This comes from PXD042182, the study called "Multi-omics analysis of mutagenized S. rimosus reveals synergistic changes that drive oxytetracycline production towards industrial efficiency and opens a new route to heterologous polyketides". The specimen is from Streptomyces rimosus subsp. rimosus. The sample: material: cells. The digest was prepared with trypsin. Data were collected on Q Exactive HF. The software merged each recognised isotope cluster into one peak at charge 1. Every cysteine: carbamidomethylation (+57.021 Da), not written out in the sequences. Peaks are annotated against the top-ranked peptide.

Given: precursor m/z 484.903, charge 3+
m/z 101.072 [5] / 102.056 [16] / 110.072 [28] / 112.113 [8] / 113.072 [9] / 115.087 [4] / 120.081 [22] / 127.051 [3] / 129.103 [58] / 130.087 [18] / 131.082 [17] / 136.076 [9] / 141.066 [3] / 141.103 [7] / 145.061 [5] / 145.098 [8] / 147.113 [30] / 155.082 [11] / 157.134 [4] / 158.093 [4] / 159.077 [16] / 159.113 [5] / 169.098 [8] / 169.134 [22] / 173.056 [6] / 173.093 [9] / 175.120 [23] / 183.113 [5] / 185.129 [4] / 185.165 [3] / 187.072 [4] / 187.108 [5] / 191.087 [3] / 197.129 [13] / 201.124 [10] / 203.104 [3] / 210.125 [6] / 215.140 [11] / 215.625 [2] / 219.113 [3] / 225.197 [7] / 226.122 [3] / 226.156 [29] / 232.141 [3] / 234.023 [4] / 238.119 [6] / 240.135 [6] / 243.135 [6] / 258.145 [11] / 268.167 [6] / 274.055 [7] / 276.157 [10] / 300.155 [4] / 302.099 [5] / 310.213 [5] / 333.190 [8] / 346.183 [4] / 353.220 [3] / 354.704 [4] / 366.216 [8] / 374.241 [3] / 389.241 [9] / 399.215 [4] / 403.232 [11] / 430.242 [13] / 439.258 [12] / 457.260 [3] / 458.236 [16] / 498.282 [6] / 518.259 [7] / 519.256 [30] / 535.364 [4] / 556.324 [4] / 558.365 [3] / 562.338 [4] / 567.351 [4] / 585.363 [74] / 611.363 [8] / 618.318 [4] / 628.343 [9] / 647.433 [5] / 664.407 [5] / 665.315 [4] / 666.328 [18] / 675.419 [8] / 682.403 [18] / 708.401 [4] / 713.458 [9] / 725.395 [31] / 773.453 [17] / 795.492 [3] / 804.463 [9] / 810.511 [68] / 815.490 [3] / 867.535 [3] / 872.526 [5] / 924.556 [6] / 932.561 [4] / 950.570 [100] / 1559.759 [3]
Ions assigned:
175.120 y1 +R
333.190 y3 +SA
519.256 y5 +GE
618.318 y6 +V
300.155 b3 +EVA
518.259 b5 +FA
158.093 y1-NH3
102.056 a1
201.124 a2
120.081 imm. F
Proposed peptides:
1) EVAFATDTVGESAR, fairly high
Mods: none | Formula: C61H97N17O24 | Monoisotopic mass: 1451.6892 Da | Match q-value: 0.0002 | Source protein: Phosphoglycerate kinase (pgk, A0ABY3ZB14) | Residues: 88-101 | Taxon: Streptomyces rimosus | Precursor neutral mass: 1451.687 Da